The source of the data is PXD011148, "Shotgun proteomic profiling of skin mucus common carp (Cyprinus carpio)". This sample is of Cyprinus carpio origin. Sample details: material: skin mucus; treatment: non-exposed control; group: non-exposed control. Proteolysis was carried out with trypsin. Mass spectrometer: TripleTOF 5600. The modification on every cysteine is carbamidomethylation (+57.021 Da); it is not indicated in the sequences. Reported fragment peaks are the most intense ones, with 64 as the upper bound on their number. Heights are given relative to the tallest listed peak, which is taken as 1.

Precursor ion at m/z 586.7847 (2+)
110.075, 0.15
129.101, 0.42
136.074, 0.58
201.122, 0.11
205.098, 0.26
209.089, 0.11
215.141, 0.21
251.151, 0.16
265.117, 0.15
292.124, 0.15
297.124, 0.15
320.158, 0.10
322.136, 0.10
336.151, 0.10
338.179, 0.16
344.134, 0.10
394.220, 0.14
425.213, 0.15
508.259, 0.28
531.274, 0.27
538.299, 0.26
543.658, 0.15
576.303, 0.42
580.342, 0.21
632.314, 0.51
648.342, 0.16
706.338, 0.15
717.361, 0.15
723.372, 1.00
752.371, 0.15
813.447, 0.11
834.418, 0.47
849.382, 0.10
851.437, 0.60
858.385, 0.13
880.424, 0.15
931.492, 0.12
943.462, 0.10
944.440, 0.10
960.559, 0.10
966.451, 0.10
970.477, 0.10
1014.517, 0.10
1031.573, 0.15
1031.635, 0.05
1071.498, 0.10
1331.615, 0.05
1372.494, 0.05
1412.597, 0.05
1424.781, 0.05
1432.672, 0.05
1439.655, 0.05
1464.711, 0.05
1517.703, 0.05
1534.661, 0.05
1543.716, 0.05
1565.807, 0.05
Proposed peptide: TGYQGQLSYR - 99%
Calculated mass: 1171.5622 Da; Bonds covered: 6 of 9; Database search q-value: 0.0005; Order taken from the database: T1-G2, G5-Q6, Y9-R10
Matched peaks: {"136.074": "imm(Y)", "322.136": "b3", "338.179": "y2", "425.213": "y3", "538.299": "y4", "648.342": "y5-H2O", "723.372": "y6", "834.418": "y7-NH3", "851.437": "y7", "1014.517": "y8"}